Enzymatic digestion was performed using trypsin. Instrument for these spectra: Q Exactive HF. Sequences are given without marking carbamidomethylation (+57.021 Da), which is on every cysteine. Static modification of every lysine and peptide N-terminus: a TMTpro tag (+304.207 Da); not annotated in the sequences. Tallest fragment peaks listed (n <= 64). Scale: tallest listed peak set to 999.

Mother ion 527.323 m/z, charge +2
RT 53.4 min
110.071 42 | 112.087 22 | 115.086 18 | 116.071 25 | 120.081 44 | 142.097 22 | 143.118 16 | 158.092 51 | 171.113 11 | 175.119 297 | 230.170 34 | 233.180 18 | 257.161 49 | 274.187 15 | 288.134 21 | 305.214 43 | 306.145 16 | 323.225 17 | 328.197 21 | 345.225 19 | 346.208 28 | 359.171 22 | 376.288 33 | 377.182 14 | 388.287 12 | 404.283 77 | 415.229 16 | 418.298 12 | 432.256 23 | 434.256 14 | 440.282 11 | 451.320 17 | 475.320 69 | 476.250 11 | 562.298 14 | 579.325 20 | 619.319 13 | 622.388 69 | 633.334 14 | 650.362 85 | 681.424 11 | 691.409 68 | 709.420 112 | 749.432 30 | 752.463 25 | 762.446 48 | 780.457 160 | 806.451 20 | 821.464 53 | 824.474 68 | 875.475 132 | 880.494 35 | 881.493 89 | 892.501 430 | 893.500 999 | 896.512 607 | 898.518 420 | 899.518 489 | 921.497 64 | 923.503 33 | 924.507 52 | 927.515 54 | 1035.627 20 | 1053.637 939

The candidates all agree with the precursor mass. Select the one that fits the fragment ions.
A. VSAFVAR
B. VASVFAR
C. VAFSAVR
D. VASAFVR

Final answer: C, VAFSAVR. The number of matched b and y ions is 5 for A, 5 for B, 11 for C and 7 for D.

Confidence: 99%
Matched peaks: 112.09 = R-NH3 immonium; 120.08 = F immonium; 158.09 = y1-NH3; 175.12 = y1; 257.16 = y2-NH3; 274.19 = y2; 288.13 = AFS-H2O internal; 305.21 = intact tag; 306.15 = AFS internal; 328.20 = y3-NH3; 345.23 = y3; 376.29 = a1; 377.18 = AFSA internal; 404.28 = b1; 415.23 = y4-NH3; 432.26 = y4; 475.32 = b2; 562.30 = y5-NH3; 579.33 = y5; 622.39 = b3; 633.33 = y6-NH3; 650.36 = y6; 681.42 = a4; 691.41 = b4-H2O; 709.42 = b4; 752.46 = a5; 762.45 = b5-H2O; 780.46 = b5; 1053.64 = prec